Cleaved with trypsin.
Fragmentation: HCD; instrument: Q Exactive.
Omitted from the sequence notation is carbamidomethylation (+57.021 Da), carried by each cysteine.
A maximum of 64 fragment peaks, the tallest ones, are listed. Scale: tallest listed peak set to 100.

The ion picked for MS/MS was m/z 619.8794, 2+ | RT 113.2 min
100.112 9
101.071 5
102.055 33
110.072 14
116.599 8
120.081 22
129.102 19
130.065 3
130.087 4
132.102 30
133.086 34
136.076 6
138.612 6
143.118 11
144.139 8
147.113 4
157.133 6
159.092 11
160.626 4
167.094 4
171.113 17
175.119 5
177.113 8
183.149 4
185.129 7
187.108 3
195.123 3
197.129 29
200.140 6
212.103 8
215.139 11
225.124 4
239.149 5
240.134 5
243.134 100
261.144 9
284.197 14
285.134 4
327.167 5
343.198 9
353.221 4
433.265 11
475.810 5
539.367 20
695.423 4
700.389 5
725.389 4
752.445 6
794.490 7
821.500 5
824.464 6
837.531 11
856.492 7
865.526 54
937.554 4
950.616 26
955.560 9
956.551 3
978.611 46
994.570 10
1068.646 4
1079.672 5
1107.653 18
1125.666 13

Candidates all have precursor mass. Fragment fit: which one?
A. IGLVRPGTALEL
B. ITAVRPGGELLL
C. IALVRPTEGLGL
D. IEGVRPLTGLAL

Option A: IGLVRPGTALEL.

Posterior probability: 99%
Annotation: 132.102: y1 +L; 261.144: y2 +E; 700.389: y7; 856.492: y8 +R; 955.560: y9 +V; 1068.646: y10 +L; 1125.666: y11 +G; 171.113: b2 +IG; 284.197: b3 +L; 539.367: b5 +VR; 794.490: b8 +PGT; 865.526: b9 +A; 433.265: b9^2; 978.611: b10 +L; 1107.653: b11 +E; 243.134: y2-H2O; 937.554: y9-H2O; 143.118: a2; 837.531: a9; 950.616: a10; 157.133: int(AL-CO); 185.129: int(AL); 327.167: int(PGTA); 343.198: int(GTAL); 102.055: E immonium